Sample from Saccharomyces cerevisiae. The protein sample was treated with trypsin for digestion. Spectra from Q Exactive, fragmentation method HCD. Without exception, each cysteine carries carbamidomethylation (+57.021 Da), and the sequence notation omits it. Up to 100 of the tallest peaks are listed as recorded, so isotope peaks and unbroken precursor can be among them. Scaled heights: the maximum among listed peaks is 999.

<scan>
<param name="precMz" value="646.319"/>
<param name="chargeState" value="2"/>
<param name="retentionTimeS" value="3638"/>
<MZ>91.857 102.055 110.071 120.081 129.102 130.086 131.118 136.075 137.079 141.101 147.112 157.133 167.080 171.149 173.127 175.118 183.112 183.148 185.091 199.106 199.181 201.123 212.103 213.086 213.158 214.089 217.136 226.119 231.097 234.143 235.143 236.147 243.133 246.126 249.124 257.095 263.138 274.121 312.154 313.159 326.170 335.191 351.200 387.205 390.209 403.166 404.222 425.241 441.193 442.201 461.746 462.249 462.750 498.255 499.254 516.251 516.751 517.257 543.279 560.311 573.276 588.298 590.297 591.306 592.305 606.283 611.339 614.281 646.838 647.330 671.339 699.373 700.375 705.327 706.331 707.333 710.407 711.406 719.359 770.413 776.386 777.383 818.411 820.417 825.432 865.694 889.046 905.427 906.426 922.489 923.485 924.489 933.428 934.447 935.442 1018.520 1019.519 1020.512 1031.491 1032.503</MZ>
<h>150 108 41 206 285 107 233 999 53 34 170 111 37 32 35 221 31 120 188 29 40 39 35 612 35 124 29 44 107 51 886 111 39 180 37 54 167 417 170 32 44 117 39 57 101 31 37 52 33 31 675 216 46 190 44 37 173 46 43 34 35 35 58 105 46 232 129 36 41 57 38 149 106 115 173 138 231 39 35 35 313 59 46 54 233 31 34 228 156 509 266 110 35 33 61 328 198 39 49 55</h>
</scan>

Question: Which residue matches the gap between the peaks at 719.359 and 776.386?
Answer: The observed gap, 57.027, agrees with the residue mass of glycine (G), 57.021.

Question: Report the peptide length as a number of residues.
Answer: A total of 12 residues.

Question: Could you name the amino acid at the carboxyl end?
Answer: R, arginine.

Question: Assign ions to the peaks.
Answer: 175.118 is y1 | 390.209 is y4 | 606.283 is y6 | 719.359 is y7 | 776.386 is y8 | 905.427 is y9 | 1018.520 is y10 | 274.121 is b2 | 387.205 is b3 | 516.251 is b4 | 573.276 is b5 | 246.126 is a2 | 102.055 is imm(E) | 777.383 is y8+i | 906.426 is y9+i | 1019.519 is y10+i

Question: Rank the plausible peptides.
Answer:
* ICLEGLSEGASR, 99%

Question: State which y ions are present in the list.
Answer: y1, y4, y6, y7, y8, y9 and y10.

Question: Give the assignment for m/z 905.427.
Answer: m/z 905.427, ion y9, the last 9 residues (EGLSEGASR), charge 1+.

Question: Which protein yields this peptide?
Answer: Nucleolar pre-ribosomal-associated protein 2 (URB2, P47108), residues 445 to 456.

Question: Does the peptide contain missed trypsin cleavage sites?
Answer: Missed cleavages: none.